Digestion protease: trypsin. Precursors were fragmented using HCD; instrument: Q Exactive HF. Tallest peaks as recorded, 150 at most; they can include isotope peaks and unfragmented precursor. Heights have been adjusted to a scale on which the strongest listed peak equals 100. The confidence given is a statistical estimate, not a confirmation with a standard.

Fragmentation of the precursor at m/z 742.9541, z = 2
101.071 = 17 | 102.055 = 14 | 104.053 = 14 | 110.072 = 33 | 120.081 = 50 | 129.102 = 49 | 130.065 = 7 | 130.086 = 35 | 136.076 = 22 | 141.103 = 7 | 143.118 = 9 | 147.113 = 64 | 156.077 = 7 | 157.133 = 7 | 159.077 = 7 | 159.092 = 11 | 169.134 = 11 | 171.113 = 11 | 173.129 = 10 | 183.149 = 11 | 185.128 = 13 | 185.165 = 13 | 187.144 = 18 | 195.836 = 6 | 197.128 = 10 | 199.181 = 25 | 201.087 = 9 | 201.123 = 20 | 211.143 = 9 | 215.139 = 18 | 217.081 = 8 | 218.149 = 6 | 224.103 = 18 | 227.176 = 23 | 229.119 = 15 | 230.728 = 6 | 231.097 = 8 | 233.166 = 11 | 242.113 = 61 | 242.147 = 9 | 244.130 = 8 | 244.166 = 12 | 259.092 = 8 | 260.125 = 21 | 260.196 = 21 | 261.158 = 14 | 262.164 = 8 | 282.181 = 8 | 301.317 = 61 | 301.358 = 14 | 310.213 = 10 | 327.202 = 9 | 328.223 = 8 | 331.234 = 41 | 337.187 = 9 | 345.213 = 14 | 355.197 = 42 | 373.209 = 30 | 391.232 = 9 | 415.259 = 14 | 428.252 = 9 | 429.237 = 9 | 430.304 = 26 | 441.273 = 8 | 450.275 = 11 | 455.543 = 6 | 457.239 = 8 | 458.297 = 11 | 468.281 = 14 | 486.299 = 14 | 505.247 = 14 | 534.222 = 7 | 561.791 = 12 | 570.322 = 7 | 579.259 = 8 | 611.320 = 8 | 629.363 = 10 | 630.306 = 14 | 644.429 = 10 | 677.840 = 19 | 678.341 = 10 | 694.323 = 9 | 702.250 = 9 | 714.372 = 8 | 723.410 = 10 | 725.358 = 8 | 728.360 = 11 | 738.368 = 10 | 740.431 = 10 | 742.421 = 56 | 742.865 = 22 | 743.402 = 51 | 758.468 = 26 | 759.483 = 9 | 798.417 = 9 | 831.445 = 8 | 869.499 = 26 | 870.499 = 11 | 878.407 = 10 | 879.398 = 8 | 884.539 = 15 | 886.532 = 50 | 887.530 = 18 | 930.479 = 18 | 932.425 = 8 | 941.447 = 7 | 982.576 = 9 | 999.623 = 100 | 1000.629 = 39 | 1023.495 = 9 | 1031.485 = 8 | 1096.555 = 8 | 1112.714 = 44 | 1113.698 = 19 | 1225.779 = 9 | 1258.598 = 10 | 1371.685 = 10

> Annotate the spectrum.
y1 +K at 147.11 | y2 +L at 260.20 | y3 +A at 331.23 | y4 +V at 430.30 | y6 +TL at 644.43 | y7 +N at 758.47 | y8 +Q at 886.53 | y9 +L at 999.62 | y10 +L at 1112.71 | y11 +L at 1225.78 | b2 +AS at 159.08 | b3 +T at 260.13 | b4 +L at 373.21 | b5 +L at 486.30 | y1-H2O at 129.10 | y1-NH3 at 130.09 | y8-NH3 at 869.50 | y9-NH3 at 982.58 | b3-H2O at 242.11 | b4-H2O at 355.20 | b5-H2O at 468.28 | a4 at 345.21 | a5 at 458.30 | TLL-H2O internal at 310.21 | TLL internal at 328.22 | NTLV internal at 428.25 | LQNT internal at 457.24 | imm Q at 101.07 | y8-NH3 13C at 870.50 | y8 13C at 887.53 | y9 13C at 1000.63

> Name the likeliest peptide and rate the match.
ASTLLLQNTLVALK, near certain

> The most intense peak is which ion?
Peak m/z 999.623 -> y9: the last 9 residues (LQNTLVALK), charge 1+.